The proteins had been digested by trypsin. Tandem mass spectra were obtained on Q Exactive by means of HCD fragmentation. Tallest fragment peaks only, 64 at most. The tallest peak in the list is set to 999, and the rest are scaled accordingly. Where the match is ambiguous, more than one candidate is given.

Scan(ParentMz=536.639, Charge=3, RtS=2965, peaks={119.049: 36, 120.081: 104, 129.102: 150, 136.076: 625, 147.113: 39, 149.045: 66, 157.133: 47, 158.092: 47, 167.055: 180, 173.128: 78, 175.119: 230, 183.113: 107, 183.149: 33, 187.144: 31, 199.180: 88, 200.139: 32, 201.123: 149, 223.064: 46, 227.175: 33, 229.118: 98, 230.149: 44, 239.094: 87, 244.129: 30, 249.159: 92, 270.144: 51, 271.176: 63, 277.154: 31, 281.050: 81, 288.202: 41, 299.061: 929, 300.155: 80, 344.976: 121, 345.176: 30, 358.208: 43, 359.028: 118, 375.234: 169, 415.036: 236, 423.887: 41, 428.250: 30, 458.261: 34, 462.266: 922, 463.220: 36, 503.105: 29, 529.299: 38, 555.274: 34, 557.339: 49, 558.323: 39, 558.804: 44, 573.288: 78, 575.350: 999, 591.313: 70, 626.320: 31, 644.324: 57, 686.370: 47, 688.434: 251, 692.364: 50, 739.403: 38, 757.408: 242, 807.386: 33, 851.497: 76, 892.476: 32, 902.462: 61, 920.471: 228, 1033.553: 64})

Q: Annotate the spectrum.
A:
  175.12 y(1)
  288.20 y(2)
  375.23 y(3)
  462.27 y(4)
  575.35 y(5)
  688.43 y(6)
  851.50 y(7)
  229.12 b(2)
  458.26 b(4)
  573.29 b(5)
  686.37 b(6)
  757.41 b(7)
  920.47 b(8)
  1033.55 b(9)
  158.09 y(1)-17
  271.18 y(2)-17
  358.21 y(3)-17
  557.34 y(5)-18
  558.32 y(5)-17
  555.27 b(5)-18
  739.40 b(7)-18
  902.46 b(8)-18
  201.12 a(2)
  892.48 a(8)
  199.18 internal IL-28
  227.18 internal IL
  230.15 internal TK
  244.13 internal KD
  249.16 internal YI-28
  277.15 internal YI
  300.16 internal DLA
  345.18 internal DTK
  428.25 internal KDLA
  463.22 internal DLAY
  136.08 Y immonium

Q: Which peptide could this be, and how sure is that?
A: LDTKDLAYILSSIR
Probability: 0.99

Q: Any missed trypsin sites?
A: The missed-cleavage count is 1, with no cut after K4.

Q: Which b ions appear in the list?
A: b2, b4, b5, b6, b7, b8 and b9.